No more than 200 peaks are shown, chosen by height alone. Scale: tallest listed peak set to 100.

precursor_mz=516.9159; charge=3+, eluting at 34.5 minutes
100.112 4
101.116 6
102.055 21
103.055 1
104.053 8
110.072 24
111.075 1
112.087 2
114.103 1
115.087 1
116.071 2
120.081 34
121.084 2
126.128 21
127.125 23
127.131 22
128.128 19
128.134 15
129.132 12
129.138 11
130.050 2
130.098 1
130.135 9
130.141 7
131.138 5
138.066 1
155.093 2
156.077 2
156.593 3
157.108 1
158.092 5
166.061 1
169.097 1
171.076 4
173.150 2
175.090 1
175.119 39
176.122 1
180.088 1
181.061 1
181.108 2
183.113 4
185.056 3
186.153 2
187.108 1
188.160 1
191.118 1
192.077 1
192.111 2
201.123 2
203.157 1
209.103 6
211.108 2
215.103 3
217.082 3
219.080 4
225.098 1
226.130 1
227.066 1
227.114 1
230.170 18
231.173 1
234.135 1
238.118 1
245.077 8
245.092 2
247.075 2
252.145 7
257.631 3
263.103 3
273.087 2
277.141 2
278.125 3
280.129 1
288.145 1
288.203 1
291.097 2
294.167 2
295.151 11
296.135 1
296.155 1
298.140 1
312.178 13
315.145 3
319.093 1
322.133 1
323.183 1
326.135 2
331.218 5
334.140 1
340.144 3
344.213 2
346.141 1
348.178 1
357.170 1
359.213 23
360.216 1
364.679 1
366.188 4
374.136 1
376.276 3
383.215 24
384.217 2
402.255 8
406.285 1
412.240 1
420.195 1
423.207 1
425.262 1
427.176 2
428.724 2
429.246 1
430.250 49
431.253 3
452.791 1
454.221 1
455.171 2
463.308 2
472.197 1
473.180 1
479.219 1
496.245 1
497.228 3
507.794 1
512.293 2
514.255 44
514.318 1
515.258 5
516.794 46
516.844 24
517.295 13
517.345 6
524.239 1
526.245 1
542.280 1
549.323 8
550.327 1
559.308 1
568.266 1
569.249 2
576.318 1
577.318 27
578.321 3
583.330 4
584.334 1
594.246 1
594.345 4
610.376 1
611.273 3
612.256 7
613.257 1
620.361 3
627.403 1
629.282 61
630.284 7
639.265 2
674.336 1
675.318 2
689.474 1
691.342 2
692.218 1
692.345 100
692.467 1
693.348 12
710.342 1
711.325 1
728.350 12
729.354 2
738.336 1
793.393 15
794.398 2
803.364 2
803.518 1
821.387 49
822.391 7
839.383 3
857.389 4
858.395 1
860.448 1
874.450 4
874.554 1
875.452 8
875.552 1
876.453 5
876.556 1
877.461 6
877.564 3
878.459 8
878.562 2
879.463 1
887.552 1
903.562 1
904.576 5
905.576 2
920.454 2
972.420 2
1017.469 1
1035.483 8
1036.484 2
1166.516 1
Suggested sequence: (+229.16)-EAFDEVDMAHR
Estimated probability: 0.99
Modified residues: a TMT 6/10/11-plex tag on the N-terminus
Formula: C63[13C]4H102N17[15N]O22S
Mass error: +1.1 ppm
Matched intensity: 76%
Bond coverage: 10 of 10
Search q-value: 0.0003
Source protein: ADP-ribosylhydrolase ARH3 (Adprs, F7FP45)
Protein's organism: Rattus norvegicus
Order not fixed by the main ion series: none
Ion assignments: imm(E) = 102.055; imm(M) = 104.053; imm(H) = 110.072; imm(H) isotope = 111.075; imm(R-NH3) = 112.087; imm(F) = 120.081; imm(F) isotope = 121.084; tag reporter = 126.128; tag reporter = 127.125; tag reporter = 127.131; tag reporter = 128.128; tag reporter = 128.134; tag reporter = 129.132; tag reporter = 129.138; tag reporter = 130.135; tag reporter = 130.141; tag reporter = 131.138; y2++ = 156.593; y1-H2O = 157.108; y1-NH3 = 158.092; y1 = 175.119; y1 isotope = 176.122; internal AH-CO = 181.108; internal VD-CO = 187.108; y3++ = 192.111; internal AH = 209.103; internal VD = 215.103; internal DE-CO = 217.082; internal DM-CO = 219.080; internal DE-H2O = 227.066; intact tag = 230.170; intact tag isotope = 231.173; internal DE = 245.077; internal DM = 247.075; y4++ = 257.631; internal FD = 263.103; y2-H2O = 294.167; y2-NH3 = 295.151; y2-NH3 isotope = 296.155; y2 = 312.178; y5++ = 315.145; a1 = 331.218; internal AFD = 334.140; internal MAH = 340.144; internal VDM = 346.141; b1 = 359.213; b1 isotope = 360.216; y6++ = 364.679; y3-NH3 = 366.188; y3 = 383.215; y3 isotope = 384.217; a2 = 402.255; b2-H2O = 412.240; y7-H2O++ = 420.195; b2 = 430.250; b2 isotope = 431.253; internal DMAH = 455.171; y4-H2O = 496.245; y4-NH3 = 497.228; y4 = 514.255; y4 isotope = 515.258; a3 = 549.323; a3 isotope = 550.327; b3-H2O = 559.308; b3 = 577.318; b3 isotope = 578.321; y5-H2O = 611.273; y5-NH3 = 612.256; y5-NH3 isotope = 613.257; y5 = 629.282; y5 isotope = 630.284; b4-H2O = 674.336; b4 = 692.345; b4 isotope = 693.348; y6-H2O = 710.342; y6-NH3 = 711.325; y6 = 728.350; y6 isotope = 729.354; a5 = 793.393; a5 isotope = 794.398; b5 = 821.387; b5 isotope = 822.391; y7-H2O = 839.383; y7 = 857.389; y7 isotope = 858.395; b6 = 920.454; y8 = 972.420; b7-H2O = 1017.469; b7 = 1035.483; b7 isotope = 1036.484; b8 = 1166.516

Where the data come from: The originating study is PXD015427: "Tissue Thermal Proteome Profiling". The sample derives from Rattus norvegicus. Proteolysis: trypsin. Spectra from Q Exactive, fragmentation method HCD.